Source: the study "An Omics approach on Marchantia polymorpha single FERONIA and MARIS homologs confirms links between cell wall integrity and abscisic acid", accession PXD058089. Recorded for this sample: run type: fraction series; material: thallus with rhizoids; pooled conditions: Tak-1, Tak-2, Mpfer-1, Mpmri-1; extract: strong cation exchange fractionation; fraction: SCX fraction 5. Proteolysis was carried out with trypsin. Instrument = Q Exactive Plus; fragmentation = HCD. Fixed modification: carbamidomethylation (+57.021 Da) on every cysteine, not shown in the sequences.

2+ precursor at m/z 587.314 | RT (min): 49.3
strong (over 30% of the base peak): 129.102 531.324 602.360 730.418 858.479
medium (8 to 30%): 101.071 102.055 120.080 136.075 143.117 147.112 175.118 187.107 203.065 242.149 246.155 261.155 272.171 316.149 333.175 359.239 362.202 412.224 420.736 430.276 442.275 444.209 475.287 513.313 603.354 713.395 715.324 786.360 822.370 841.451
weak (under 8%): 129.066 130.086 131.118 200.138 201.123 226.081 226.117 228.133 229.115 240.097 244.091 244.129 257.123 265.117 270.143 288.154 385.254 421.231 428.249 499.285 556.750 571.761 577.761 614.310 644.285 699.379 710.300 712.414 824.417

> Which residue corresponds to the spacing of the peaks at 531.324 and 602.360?
Gap of 71.036 observed, consistent with residue mass 71.037 for alanine (A).

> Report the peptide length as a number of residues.
11 amino acid residues.

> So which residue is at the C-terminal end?
Arginine, R.

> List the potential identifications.
#1 SDLQQATALAR 99%

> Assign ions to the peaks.
y7 730.418
y6 602.360
y5 531.324
y8 858.479
internal LQ 242.149
y8-H2O^2 420.736
immonium Q 101.071
b2 203.065
b3 316.149
y1 175.118
y2 246.155
y4 430.276
y8-NH3 841.451
y3 359.239
y5-H2O 513.313
y7-NH3 713.395
b4 444.209
y8-NH3^2 421.231
internal QQ 257.123
internal ATA-H2O 226.117
internal DL 229.115
y7-H2O 712.414
internal DL-CO 201.123
internal ATA 244.129
a3 288.154

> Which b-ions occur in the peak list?
b2, b3 and b4.

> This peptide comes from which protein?
AAA+ ATPase domain-containing protein (AXG93_4201s1410, A0A176WAZ9), residues 780 to 790.